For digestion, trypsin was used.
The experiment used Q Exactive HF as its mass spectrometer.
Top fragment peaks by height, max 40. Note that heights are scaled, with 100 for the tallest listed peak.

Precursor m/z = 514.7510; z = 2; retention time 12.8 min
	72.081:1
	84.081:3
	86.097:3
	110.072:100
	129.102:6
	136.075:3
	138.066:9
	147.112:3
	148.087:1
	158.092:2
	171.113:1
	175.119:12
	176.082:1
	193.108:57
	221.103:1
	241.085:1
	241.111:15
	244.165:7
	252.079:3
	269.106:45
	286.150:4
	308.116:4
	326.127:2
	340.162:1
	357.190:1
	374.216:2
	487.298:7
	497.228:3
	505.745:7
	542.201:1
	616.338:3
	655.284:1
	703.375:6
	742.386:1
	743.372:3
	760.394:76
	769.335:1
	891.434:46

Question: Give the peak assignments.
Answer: Imm-H = 110.072; y7 = 760.394; y8 = 891.434; b2 = 269.106; a2 = 241.111; y1 = 175.119; y4 = 487.298; precursor-H2O²⁺ = 505.745; y6 = 703.375; b3-H2O = 308.116; y2-NH3 = 286.150; y5 = 616.338; Imm-L/I = 86.097; y7-NH3 = 743.372; y3 = 374.216; y1-NH3 = 158.092; b3 = 326.127; b6 = 655.284; b5 = 542.201; y3-NH3 = 357.190; y7-H2O = 742.386

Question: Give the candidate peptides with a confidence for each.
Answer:
1. HMGSELAQR (prob. 0.99)

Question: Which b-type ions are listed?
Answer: b2, b3, b5 and b6.

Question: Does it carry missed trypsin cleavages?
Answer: No missed sites.